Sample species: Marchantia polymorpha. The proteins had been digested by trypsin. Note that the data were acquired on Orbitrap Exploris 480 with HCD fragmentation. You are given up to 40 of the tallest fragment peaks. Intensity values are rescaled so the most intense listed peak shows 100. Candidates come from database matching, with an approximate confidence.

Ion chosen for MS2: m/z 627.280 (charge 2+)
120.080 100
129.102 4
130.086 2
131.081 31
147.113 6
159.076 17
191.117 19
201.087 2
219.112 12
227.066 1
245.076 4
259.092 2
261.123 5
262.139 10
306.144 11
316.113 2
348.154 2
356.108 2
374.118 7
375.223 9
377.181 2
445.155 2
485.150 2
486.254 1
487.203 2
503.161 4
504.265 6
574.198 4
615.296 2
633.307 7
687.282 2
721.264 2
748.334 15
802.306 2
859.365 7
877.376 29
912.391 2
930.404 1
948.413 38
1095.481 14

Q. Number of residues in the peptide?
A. Peptide length = 11 residues.

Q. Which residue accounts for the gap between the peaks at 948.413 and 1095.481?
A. Gap: 147.068 | Match: phenylalanine (F) | Residue mass: 147.068

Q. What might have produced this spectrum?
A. SAFAEDEELDK
Estimated confidence: near certain

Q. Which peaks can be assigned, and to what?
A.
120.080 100 imm. F
129.102 4 y1-H2O
130.086 2 y1-NH3
131.081 31 a2
147.113 6 y1
159.076 17 b2
191.117 19 int(AF-CO)
201.087 2 int(AE)
219.112 12 int(AF)
227.066 1 int(ED-H2O)
245.076 4 int(ED)
259.092 2 int(EE)
261.123 5 ?
262.139 10 y2
306.144 11 b3
316.113 2 int(AED)
348.154 2 int(FAE)
356.108 2 int(EDE-H2O)
374.118 7 int(EDE)
375.223 9 y3
377.181 2 b4
445.155 2 int(AEDE)
485.150 2 ?
486.254 1 y4-H2O
487.203 2 int(DEEL)
503.161 4 int(EDEE)
504.265 6 y4
574.198 4 ?
615.296 2 y5-H2O
633.307 7 y5
687.282 2 ?
721.264 2 ?
748.334 15 y6
802.306 2 ?
859.365 7 y7-H2O
877.376 29 y7
912.391 2 ?
930.404 1 y8-H2O
948.413 38 y8
1095.481 14 y9

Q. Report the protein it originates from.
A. Eukaryotic translation initiation factor 5B (AXG93_4242s1090, A0A176VVP8), residues 826 to 836 (other genes whose proteins hold it: 1).

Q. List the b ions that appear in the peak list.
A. b2, b3 and b4.

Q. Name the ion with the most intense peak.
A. The m/z 120.080 peak is imm. F, meaning the immonium ion of phenylalanine.